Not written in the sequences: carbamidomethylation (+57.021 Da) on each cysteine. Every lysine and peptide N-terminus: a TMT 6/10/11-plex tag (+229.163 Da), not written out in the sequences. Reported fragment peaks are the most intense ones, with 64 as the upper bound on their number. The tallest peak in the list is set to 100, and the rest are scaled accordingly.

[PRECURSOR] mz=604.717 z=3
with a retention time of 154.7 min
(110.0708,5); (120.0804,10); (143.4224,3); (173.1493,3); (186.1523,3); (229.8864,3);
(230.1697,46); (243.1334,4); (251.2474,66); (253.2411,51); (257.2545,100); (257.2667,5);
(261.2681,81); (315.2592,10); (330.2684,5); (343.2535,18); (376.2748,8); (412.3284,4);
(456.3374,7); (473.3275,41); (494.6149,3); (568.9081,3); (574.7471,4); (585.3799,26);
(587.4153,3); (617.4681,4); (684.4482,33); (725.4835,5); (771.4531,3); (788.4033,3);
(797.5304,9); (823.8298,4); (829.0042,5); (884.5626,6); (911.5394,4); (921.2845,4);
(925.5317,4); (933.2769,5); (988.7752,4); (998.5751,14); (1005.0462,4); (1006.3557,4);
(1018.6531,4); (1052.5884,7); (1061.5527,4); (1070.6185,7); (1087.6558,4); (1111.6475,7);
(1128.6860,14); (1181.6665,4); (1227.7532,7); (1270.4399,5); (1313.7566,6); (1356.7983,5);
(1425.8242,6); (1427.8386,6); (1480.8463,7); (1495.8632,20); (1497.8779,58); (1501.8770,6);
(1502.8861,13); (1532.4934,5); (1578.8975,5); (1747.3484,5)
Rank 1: LLEVLSGERLPK
Posterior probability: 99%
PTMs: only the fixed ones
Theoretical neutral mass: 1811.1286 Da
Bond coverage: 9 of 11
Measured neutral mass: 1811.129 Da
Peaks accounted for:
ion	m/z
whole tag	230.17
a1+	315.26
b1+	343.25
y1+	376.27
b2+	456.34
y2+	473.33
b3+	585.38
b4+	684.45
y4-NH3+	725.48
b5+	797.53
b6+	884.56
y7-NH3+	998.58
b8+	1070.62
y8+	1128.69
y9+	1227.75
y10+	1356.80

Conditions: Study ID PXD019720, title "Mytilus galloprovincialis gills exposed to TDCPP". Organism of origin: Mytilus galloprovincialis. Sample details: run type: fraction series; material: gills; mixed conditions: control, solvent control (acetone) and TDCPP 10 µg/L at 7 and 28 days; extract: high pH reversed-phase peptide fraction; fraction: fraction 7. Protease used: trypsin. Instrument of acquisition: LTQ Orbitrap Elite.